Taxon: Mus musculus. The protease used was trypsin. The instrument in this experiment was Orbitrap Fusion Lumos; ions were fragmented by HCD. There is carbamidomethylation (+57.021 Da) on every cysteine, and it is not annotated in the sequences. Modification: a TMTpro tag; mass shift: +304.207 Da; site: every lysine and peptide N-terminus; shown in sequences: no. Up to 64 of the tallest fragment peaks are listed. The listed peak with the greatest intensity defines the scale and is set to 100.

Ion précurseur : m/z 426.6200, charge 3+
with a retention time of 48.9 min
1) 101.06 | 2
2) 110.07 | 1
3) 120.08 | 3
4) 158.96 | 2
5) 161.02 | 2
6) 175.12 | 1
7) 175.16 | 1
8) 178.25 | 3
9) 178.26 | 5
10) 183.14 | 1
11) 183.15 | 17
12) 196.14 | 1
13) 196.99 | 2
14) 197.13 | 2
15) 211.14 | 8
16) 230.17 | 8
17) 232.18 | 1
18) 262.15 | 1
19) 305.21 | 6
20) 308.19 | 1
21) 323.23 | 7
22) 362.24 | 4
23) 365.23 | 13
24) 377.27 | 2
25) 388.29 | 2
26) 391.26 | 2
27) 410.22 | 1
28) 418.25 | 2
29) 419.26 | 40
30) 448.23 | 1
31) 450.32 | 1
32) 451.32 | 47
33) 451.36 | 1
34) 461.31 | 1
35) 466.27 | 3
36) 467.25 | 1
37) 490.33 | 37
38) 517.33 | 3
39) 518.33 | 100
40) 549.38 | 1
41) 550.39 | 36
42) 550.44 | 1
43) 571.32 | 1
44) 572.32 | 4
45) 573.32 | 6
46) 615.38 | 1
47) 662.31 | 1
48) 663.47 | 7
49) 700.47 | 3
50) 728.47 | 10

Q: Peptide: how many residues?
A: Length: 7 residues.

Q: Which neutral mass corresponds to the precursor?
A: 1276.838 Da, where the mass equals 3 times (m/z − 1.00728).

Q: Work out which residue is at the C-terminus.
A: Lysine, K.

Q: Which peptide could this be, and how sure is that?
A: GGVPLVK [confident]

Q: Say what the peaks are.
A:
* 518.33 = b3
* 451.32 = y1
* 419.26 = b2
* 490.33 = a3
* 550.39 = y2
* 183.15 = int PL-CO
* 728.47 = b5
* 211.14 = int PL
* 663.47 = y3
* 305.21 = tag ion
* 362.24 = b1
* 700.47 = a5
* 391.26 = a2
* 197.13 = int VP
* 615.38 = b4